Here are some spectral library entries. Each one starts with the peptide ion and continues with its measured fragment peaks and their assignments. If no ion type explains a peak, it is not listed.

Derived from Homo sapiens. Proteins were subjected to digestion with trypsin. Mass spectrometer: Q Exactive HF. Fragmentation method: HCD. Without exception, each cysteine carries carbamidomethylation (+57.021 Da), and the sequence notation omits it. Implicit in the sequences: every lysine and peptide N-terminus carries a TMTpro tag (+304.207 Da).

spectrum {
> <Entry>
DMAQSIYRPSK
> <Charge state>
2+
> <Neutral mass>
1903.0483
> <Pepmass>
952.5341
M/Z & I & assignment \\
420.242 & 999 & b1+ \\
635.405 & 676 & y3+ \\
305.214 & 457 & intact tag \\
551.283 & 271 & b2+ \\
451.322 & 256 & y1+ \\
622.321 & 256 & b3+ \\
1484.834 & 255 & y10+ \\
742.914 & 211 & y10++ \\
1154.686 & 179 & y7+ \\
837.416 & 174 & b5+ \\
750.379 & 173 & b4+ \\
932.487 & 156 & b6-H2O+ \\
1283.752 & 153 & y8+ isotope \\
954.571 & 138 & y5+ \\
950.498 & 136 & b6+ \\
1282.749 & 125 & y8+ \\
392.248 & 120 & a1+ \\
523.288 & 114 & a2+ \\
1269.659 & 113 & b8+ \\
}
Confidence: confident, 99%

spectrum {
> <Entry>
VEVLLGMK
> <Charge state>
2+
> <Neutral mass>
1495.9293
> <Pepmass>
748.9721
M/Z & I & assignment \\
515.316 & 999 & b2-H2O+ \\
639.382 & 785 & y3+ \\
752.467 & 609 & y4+ \\
632.396 & 595 & b3+ \\
865.550 & 495 & y5+ \\
533.327 & 375 & b2+ \\
451.320 & 365 & y1+ \\
964.619 & 171 & y6+ \\
213.160 & 119 & int VL \\
305.215 & 118 & intact tag \\
745.479 & 108 & b4+ \\
326.244 & 81 & int VLL \\
}
Confidence: probable, 95%